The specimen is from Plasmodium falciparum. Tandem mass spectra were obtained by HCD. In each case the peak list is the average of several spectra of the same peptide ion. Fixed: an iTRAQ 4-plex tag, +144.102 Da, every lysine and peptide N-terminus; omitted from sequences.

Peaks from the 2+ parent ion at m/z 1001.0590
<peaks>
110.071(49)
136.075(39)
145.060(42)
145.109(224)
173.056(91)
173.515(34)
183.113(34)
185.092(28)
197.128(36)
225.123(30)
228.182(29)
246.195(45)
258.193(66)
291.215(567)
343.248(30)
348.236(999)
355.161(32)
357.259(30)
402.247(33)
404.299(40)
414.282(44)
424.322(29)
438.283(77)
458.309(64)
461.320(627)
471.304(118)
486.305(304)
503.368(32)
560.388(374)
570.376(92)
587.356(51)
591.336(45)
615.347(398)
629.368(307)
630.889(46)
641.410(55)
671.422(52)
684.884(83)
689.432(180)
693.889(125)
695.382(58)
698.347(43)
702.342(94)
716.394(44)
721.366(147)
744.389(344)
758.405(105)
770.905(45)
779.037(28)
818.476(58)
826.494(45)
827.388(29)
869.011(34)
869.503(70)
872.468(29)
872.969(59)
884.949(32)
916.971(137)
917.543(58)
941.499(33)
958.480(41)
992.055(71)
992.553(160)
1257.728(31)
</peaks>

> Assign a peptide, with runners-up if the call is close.
IVEEEPSRVEEVLGK, probability 99%

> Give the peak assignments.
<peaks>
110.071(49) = ?
136.075(39) = ?
145.060(42) = ?
145.109(224) = intact tag
173.056(91) = ?
173.515(34) = ?
183.113(34) = ?
185.092(28) = int. PS
197.128(36) = ?
225.123(30) = ?
228.182(29) = ?
246.195(45) = ?
258.193(66) = b1
291.215(567) = y1
343.248(30) = ?
348.236(999) = y2
355.161(32) = ?
357.259(30) = b2
402.247(33) = ?
404.299(40) = ?
414.282(44) = ?
424.322(29) = ?
438.283(77) = ?
458.309(64) = a3
461.320(627) = y3
471.304(118) = ?
486.305(304) = b3
503.368(32) = ?
560.388(374) = y4
570.376(92) = ?
587.356(51) = a4
591.336(45) = ?
615.347(398) = b4
629.368(307) = y10^2
630.889(46) = ?
641.410(55) = ?
671.422(52) = y5-H2O
684.884(83) = y11-H2O^2
689.432(180) = y5
693.889(125) = y11^2
695.382(58) = ?
698.347(43) = int. PSRVEE
702.342(94) = ?
716.394(44) = a5
721.366(147) = b11^2
744.389(344) = b5
758.405(105) = y12^2
770.905(45) = b12^2
779.037(28) = ?
818.476(58) = y6
826.494(45) = ?
827.388(29) = ?
869.011(34) = ?
869.503(70) = ?
872.468(29) = y14^2
872.969(59) = y14^2 M+1
884.949(32) = ?
916.971(137) = ?
917.543(58) = y7
941.499(33) = ?
958.480(41) = ?
992.055(71) = parent-H2O^2
992.553(160) = parent-NH3^2
1257.728(31) = y10
</peaks>